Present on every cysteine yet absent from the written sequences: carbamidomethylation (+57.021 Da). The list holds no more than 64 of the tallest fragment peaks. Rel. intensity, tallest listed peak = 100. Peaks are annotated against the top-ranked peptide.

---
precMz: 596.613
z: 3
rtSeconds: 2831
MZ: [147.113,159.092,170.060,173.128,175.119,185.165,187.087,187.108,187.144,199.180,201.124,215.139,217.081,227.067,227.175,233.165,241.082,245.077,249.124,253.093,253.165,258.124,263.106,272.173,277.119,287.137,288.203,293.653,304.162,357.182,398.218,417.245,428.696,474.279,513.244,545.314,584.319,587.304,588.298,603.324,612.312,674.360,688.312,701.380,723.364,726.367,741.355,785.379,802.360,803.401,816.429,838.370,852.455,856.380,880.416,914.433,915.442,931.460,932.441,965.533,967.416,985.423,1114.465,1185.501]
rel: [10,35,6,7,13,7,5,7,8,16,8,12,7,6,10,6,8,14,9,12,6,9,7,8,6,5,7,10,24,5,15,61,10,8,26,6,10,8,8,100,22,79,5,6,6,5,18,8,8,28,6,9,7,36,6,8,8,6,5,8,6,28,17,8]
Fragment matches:
159.092 → W immonium
217.081 → internal ED-CO
227.067 → internal ED-H2O
233.165 → a2
245.077 → internal ED
253.093 → internal HD
258.124 → internal AW
287.137 → y2-NH3
293.653 → y4-NH3++
304.162 → y2
398.218 → b3
417.245 → y3
428.696 → b7++
513.244 → b4
584.319 → a5
603.324 → y4
612.312 → b5
674.360 → y5
741.355 → b6
803.401 → y6
838.370 → b7-H2O
856.380 → b7
914.433 → y7-H2O
915.442 → y7-H2O isotope
932.441 → y7
967.416 → b8-H2O
985.423 → b8
1114.465 → b9
1185.501 → b10
Assignment: FLHDVEDEEAWIRE
Match probability: 0.99
Competing matches: -
Molecular formula: C80H114N20O27; Monoisotopic mass: 1786.8162 Da; Intensity explained: 70%; Bonds covered: 10 of 13; Peptide ends: one end was not made by the enzyme; Order taken from the database: F1-H3, R13-E14

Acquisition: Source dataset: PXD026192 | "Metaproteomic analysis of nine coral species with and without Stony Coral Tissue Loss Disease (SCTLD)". Conditions of this sample: organism: Dichocoenia stokesii; material: coral nubbin (tissue with skeleton). Peptides were generated by digestion with trypsin. Tandem mass spectra were obtained on Orbitrap Fusion Lumos.